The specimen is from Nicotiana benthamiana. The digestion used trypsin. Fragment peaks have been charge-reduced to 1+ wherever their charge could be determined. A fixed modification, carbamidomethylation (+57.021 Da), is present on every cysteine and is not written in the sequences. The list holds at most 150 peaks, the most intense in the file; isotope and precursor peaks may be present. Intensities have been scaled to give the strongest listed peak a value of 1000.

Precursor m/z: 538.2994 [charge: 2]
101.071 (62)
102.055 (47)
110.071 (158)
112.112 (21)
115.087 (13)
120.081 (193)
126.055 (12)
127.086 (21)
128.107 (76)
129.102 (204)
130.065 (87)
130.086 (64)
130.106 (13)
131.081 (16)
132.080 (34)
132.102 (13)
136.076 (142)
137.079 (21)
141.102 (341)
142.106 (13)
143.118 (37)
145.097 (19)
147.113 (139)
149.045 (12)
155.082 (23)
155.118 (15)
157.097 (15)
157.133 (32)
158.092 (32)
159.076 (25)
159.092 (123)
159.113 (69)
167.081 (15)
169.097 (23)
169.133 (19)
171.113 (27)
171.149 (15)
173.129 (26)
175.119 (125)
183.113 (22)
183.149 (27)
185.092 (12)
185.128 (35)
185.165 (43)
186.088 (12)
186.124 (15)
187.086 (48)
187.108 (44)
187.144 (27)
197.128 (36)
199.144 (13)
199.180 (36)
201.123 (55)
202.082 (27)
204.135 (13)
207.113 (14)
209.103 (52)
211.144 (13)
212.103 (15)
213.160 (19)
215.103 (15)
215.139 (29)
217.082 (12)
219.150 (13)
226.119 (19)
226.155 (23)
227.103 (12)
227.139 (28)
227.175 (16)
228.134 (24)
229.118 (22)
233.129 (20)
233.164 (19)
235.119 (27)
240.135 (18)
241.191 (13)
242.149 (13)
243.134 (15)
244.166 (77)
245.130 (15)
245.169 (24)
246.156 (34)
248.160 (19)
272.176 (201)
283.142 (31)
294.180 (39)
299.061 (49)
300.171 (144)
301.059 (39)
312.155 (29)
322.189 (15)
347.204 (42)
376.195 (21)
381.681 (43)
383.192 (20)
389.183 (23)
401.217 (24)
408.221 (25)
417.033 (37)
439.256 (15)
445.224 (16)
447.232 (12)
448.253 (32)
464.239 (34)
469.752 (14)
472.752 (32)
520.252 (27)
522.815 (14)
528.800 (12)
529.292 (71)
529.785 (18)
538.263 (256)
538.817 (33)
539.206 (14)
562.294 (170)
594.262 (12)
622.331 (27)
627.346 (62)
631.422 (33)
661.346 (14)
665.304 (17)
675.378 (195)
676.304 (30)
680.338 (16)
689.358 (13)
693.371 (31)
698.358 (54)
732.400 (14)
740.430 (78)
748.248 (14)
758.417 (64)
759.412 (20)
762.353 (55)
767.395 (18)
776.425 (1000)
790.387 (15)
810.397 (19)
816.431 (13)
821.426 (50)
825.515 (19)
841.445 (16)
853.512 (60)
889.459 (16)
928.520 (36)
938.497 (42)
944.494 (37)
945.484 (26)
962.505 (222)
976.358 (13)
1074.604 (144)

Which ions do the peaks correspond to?
y1-NH3 = 158.092; imm(W) = 159.092; y1 = 175.119; a2 = 272.176; b2 = 300.171; y3 = 347.204; b3 = 401.217; y4 = 448.253; y8-H2O^2+ = 472.752; prec-H2O^2+ = 529.292; prec-NH3^2+ = 529.785; y5 = 562.294; y6 = 675.378; y7-H2O = 758.417; y7 = 776.425; y8-H2O = 944.494; y8-NH3 = 945.484; y8 = 962.505

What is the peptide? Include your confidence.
{"IWTLNTATR": "99%"}

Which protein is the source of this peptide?
Mediator of RNA polymerase II transcription subunit 23 (LOC104219060, A0A1U7VNN0, Nicotiana sylvestris), residues 627 to 635; the same sequence is also encoded elsewhere (other genes: 5).

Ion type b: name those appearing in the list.
b2 and b3.